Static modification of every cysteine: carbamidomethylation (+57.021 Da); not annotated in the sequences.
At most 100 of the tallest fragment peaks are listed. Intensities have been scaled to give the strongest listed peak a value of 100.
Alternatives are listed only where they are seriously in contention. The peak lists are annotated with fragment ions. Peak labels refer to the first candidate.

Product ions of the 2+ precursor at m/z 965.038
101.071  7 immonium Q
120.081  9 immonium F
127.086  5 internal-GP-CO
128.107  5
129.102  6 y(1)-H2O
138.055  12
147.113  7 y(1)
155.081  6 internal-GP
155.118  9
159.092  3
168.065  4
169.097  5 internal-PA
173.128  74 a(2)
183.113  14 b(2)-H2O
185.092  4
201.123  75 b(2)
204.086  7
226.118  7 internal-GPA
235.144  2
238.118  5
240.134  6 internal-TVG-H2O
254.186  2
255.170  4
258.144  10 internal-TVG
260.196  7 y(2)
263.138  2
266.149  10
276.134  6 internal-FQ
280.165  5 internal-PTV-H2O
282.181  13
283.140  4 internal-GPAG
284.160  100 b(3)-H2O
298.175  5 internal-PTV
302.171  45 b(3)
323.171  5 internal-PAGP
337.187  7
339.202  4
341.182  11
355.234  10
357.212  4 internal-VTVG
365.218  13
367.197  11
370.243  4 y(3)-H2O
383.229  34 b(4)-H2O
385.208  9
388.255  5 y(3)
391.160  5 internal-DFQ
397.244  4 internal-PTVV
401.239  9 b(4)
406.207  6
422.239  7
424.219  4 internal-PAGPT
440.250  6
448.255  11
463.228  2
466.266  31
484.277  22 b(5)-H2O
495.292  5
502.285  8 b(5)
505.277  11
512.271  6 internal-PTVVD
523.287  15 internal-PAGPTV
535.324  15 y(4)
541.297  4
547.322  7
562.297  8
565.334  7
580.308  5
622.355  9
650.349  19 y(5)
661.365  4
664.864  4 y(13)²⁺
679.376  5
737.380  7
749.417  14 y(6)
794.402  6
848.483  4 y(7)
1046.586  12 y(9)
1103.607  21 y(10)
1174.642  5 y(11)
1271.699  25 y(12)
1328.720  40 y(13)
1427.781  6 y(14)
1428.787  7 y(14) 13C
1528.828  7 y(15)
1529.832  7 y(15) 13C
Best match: TVTVTVGPAGPTVVDFQLK (confidence 99%)
Modifications: none
Calculated mass: 1928.0619 Da
Backbone bonds with an ion: 16 of 18
Species: Mus musculus
Precursor neutral mass: 1928.061 Da
Order not shown by the fragments: T1-V2, P11-T12

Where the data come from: Organism of origin: Mus musculus. Experimental condition: strain: CD1; material: plasma; extract: heparin-bound fraction; health: normal pancreas. Proteins were cut into peptides with trypsin. Spectra were acquired on Q Exactive.